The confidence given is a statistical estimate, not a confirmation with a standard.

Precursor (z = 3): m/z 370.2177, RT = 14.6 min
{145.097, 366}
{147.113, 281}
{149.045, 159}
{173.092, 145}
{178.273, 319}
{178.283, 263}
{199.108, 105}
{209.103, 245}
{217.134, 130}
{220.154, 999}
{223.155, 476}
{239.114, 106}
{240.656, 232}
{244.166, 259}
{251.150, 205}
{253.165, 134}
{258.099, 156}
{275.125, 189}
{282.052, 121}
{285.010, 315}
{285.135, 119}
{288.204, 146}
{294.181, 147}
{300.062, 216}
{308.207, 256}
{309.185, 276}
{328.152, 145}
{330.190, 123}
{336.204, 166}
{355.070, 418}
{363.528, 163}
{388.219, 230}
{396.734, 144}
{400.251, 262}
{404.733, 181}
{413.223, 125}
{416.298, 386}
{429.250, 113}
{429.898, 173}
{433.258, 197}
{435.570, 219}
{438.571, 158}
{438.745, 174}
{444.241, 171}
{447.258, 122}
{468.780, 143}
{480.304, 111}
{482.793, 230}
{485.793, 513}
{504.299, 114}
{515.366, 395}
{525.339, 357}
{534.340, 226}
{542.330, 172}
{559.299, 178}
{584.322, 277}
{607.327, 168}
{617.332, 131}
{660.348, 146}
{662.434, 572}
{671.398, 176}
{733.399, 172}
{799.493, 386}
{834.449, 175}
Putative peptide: TAHHFVIRK [high]
Modified residues: none
Molecular formula: C51H81N17O11
Monoisotopic mass: 1107.6301 Da
Explained intensity: 21%
From protein: Hamartin (TSC1, Q92574)
Protein positions: 615-623
Fragment ions: 147.11: y1, 416.30: y3, 515.37: y4, 662.43: y5, 799.49: y6, 400.25: y6++, 468.78: y7++, 504.30: y8++, 173.09: b2, 145.10: a2

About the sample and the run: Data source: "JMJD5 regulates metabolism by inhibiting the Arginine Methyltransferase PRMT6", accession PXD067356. Organisms in this study: Homo sapiens and Mus musculus. Conditions of this sample: genotype: JMJD5 catalytically dead mutant. Digestion: trypsin. Precursors were fragmented using HCD; instrument: Orbitrap Fusion Lumos.